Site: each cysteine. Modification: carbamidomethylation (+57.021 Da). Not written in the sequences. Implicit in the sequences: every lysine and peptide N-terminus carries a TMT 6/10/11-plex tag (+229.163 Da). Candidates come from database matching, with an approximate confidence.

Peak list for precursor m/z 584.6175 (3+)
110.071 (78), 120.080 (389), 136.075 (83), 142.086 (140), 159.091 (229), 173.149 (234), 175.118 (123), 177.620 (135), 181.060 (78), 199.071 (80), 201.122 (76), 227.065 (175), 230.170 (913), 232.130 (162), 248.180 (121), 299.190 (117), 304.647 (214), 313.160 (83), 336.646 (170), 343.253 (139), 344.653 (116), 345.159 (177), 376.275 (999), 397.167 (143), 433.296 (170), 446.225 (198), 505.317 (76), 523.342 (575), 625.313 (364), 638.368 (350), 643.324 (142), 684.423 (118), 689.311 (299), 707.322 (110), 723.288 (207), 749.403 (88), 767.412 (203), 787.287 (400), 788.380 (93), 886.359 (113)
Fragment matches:
- y1+, 376.275
- y2+, 523.342
- y3+, 638.368
- y4+, 767.412
- b1+, 397.167
- b4+, 787.287
- b5+, 886.359
- y4-H2O+, 749.403
- b2-H3PO4+, 446.225
- b4-H3PO4+, 689.311
- b4-CH4SO+, 723.288
- b5-H3PO4+, 788.380
- immonium F, 120.080
- intact tag, 230.170
Best hit: S[Phospho]M[Oxidation]QDVVEDFK - 99%
Calculated monoisotopic mass: 1750.8254 Da | Matched intensity: 57% | Bond coverage: 7 of 9 | Source protein: Keratin, type II cytoskeletal 7 (KRT7, P08729) | Taxon: Homo sapiens

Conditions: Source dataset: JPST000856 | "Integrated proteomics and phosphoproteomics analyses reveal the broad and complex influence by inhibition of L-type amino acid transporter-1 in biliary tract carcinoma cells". organism=Homo sapiens. The digest was prepared with trypsin. Acquisition instrument: Q Exactive.